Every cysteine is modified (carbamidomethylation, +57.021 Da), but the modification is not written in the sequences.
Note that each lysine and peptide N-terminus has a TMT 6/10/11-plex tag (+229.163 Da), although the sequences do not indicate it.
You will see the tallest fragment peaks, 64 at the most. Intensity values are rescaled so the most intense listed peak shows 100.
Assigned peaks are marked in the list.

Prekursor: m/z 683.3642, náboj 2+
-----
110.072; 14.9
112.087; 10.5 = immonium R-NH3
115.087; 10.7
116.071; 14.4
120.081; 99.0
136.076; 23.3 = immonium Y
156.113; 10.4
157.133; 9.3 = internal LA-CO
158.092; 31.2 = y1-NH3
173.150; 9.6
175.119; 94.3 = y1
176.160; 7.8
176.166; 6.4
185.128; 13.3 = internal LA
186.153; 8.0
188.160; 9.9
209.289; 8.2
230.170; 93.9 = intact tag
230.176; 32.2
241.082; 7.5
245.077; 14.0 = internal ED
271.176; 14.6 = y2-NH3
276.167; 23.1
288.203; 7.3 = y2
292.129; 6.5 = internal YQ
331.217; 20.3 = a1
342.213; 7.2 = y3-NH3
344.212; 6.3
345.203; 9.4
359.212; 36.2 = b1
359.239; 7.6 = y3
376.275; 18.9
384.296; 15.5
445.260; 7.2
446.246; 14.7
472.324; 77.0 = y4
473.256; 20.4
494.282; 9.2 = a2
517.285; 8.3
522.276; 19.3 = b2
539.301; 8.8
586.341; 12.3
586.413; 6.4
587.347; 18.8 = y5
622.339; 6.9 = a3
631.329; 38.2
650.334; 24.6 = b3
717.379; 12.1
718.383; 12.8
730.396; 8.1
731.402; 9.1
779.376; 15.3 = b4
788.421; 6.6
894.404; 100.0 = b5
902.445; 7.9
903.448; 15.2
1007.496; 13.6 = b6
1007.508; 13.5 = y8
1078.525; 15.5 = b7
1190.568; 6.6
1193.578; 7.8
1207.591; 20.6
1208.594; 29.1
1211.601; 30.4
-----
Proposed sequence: EYQEDLALR
Chance of being right: 99%
Mods: only the fixed ones
Chemical formula: C57[13C]4H97N14[15N]O20
Error: -0.0 ppm
Share of listed intensity explained: 54%
From protein: RanBP-type and C3HC4-type zinc finger-containing protein 1 (RBCK1, Q9BYM8)
Measured neutral mass: 1364.714 Da

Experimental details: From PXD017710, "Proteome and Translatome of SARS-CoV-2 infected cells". Organism: Homo sapiens. The sample: run type: fraction series; material: cells; fraction: 1. Protease: trypsin. Instrument: Q Exactive HF (fragmentation by HCD).